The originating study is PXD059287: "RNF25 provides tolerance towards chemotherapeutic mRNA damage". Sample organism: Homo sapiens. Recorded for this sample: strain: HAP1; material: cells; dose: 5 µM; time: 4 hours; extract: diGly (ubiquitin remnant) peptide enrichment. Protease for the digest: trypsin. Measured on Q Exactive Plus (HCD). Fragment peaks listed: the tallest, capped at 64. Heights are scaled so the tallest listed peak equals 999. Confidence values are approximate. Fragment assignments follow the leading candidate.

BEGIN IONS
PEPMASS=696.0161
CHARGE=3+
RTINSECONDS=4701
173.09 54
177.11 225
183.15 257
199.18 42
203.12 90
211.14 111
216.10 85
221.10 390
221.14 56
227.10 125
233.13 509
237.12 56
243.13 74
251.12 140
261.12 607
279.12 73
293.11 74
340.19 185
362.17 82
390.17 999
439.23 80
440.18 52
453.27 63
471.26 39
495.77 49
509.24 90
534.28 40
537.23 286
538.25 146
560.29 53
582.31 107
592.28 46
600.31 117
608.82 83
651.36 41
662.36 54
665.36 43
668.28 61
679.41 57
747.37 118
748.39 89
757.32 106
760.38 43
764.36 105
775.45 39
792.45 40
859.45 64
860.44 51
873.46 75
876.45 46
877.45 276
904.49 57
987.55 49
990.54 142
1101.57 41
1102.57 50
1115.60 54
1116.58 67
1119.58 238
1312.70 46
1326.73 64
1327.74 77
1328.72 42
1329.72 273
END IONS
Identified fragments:
y2 +MA	221.10
y6	757.32
b2 +TN	216.10
b7	764.36
b8 +L	877.45
b8++	439.23
b9 +L	990.54
b9++	495.77
b10 +E	1119.58
b10++	560.29
b11++ +P	608.82
b12 +I	1329.72
b12++	665.36
b5-NH3++	261.12
b8-H2O	859.45
b10-H2O	1101.57
b11-NH3++	600.31
int. PEL	340.19
int. PYE	390.17
int. YEF	440.18
int. PELL	453.27
int. PIPY	471.26
int. PYEF	537.23
int. PELLE	582.31
int. PYEFM	668.28
int. PIPYEF	747.37
b10-H2O iso1	1102.57
Top hit: TNGK(+8.01)EPELLEPIPYEFMA 90%
Calculated mass: 2085.0220 Da | Precursor mass error: +2.1 ppm | Intensity explained: 59% | Bond coverage: 8 of 17 | Observed mass: 2085.026 Da